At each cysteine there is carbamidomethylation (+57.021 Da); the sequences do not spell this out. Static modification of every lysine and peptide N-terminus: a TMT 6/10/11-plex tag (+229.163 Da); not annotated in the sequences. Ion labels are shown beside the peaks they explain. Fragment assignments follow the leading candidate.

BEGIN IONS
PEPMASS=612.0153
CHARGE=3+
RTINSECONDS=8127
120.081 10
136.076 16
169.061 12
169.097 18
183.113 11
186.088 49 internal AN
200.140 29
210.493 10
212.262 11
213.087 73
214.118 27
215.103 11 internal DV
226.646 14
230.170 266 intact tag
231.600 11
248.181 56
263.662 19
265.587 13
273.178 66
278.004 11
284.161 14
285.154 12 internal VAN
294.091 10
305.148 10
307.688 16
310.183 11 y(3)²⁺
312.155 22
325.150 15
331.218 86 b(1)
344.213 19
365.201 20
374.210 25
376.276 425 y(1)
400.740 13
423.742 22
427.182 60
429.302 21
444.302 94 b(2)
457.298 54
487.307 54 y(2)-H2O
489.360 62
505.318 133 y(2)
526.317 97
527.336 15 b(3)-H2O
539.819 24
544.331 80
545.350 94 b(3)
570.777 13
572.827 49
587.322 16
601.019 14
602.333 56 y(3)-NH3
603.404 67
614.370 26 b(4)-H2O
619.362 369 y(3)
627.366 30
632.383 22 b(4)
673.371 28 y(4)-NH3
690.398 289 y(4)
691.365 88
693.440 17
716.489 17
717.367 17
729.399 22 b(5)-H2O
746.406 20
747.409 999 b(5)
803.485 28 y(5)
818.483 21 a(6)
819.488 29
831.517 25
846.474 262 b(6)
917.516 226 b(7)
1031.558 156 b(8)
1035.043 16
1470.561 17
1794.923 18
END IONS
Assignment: TLTSDVANLANEK
Confidence: very strong, 99%
Runners-up: none found
Modified residues: only the fixed ones
Formula: C73[13C]8H138N18[15N]2O27
Calculated mass: 1833.0249 Da
Mass error: -0.5 ppm
Explained intensity: 72%
Bond coverage: 12 of 12
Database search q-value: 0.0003
Source protein: Rho-associated protein kinase 2 (ROCK2, O75116)
Location: 977-989
Order taken from the database: none

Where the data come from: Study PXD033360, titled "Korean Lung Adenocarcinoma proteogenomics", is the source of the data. Sample: Homo sapiens. Conditions of this sample: material: lung tissue; clinical group: never-smoker lung adenocarcinoma without EGFR or ALK alteration; extract: tryptic peptides, high-pH reversed-phase fraction, global proteome; fraction: 12. Protease for the digest: trypsin. For these measurements the instrument was Q Exactive and fragmentation was done by HCD.